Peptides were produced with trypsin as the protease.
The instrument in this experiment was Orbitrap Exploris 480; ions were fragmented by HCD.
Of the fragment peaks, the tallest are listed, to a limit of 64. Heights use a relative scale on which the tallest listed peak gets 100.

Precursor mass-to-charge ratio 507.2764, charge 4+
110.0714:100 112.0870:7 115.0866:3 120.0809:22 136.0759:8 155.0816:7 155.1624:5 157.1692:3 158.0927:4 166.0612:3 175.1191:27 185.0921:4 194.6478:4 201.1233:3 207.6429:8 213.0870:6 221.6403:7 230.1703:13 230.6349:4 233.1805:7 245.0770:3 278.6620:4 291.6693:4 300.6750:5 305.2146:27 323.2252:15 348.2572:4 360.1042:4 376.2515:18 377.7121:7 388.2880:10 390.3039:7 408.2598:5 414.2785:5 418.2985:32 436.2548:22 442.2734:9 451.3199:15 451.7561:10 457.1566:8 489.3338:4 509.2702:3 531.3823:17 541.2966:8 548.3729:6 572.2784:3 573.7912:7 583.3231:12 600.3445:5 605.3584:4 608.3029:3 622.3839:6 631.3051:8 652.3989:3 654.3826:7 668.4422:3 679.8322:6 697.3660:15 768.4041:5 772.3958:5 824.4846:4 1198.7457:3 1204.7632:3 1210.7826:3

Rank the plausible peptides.
[+304.2071]-LIHPDEDISLEERR (confidence 99%)

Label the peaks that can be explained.
y1 +R (175.12) | y3++ +ER (230.63) | y7++ (451.76) | y8++ +D (509.27) | y9++ +E (573.79) | y10++ +D (631.31) | y11++ +P (679.83) | b1 +[+304.2071]-L (418.30) | b2 +I (531.38) | b3 +H (668.44) | y1-NH3 (158.09) | y4-NH3 (572.28) | y6-NH3 (772.40) | a1 (390.30) | DED internal (360.10) | PDED internal (457.16) | imm(H) (110.07) | imm(R-NH3) (112.09) | whole tag (305.21)

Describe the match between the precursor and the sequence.
-2.5 ppm, based on a calculated m/z of 507.2777.

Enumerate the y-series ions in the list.
y1, y3, y7, y8, y9, y10 and y11.

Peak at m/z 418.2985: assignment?
The m/z 418.2985 peak is b1, meaning the first residue (L), charge 1+.